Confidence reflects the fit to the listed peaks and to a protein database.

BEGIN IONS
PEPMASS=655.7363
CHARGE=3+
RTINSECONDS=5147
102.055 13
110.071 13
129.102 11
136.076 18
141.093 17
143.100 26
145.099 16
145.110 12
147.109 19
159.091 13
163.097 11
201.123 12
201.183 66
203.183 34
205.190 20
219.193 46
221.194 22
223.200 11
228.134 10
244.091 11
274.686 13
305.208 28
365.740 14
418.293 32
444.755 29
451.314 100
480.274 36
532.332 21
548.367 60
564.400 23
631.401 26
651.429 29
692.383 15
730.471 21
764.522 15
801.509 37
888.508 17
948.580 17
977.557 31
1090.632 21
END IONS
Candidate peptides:
- (itraq8)-LNVVAFLNELPK(itraq8) [99%]
Mods: an iTRAQ 8-plex tag on the N-terminus and an iTRAQ 8-plex tag on K12
Elemental formula: C78[13C]14H153N21[15N]2O23
Monoisotopic mass: 1964.1920 Da
Error: -2.5 ppm
Source protein: Nuclear RNA export factor 1 (NXF1, Q9UBU9)
Position in protein: 460-471
Observed mass: 1964.187 Da
Order taken from the database: L7-L10
Annotated peaks: 451.314 y1 | 548.367 y2 | 801.509 b5 | 418.293 b1 | 305.208 cleaved tag | 631.401 b3 | 730.471 b4 | 532.332 b2 | 948.580 b6 | 274.686 y2(2+) | 102.055 Imm-E

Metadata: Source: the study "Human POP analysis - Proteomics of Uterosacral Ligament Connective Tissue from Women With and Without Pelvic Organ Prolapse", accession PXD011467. Sample from Homo sapiens. Sample details: material: uterosacral ligament connective tissue. Digestion protease: trypsin. Instrument | Q Exactive.